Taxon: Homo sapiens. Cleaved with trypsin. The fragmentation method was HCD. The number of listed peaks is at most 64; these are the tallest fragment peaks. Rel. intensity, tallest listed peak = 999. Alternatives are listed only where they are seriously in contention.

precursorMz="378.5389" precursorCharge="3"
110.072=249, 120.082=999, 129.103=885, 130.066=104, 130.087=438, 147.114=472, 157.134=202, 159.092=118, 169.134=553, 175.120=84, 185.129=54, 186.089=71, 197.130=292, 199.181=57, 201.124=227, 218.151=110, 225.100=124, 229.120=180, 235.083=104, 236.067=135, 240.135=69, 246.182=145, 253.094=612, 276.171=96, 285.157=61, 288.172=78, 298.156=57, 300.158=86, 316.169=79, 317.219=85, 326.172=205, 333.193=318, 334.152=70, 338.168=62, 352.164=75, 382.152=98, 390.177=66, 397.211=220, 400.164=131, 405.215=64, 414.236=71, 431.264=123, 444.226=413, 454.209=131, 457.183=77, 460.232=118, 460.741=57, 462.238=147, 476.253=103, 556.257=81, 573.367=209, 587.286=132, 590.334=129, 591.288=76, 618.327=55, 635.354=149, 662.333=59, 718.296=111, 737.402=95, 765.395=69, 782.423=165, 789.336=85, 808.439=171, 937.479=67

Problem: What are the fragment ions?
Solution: [(147.114, "y1"), (333.193, "y2"), (462.238, "y3"), (590.334, "y4"), (737.402, "y5"), (808.439, "y6"), (937.479, "y7"), (197.130, "b2"), (326.172, "b3"), (397.211, "b4"), (129.103, "y1-H2O"), (130.087, "y1-NH3"), (316.169, "y2-NH3"), (444.226, "y3-H2O"), (169.134, "a2"), (201.124, "int. VE-CO"), (229.120, "int. VE"), (276.171, "int. FK"), (300.158, "int. VEA"), (405.215, "int. FKE"), (476.253, "int. EAFK"), (120.082, "Imm-F"), (159.092, "Imm-W")]

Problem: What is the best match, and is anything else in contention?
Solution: PVEAFKEWK
P(correct): 0.99
Alternative assignments: -

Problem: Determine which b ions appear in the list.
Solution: b2, b3 and b4.

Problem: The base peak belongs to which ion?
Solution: The annotation at m/z 120.082 is Imm-F, which stands for the immonium ion of phenylalanine.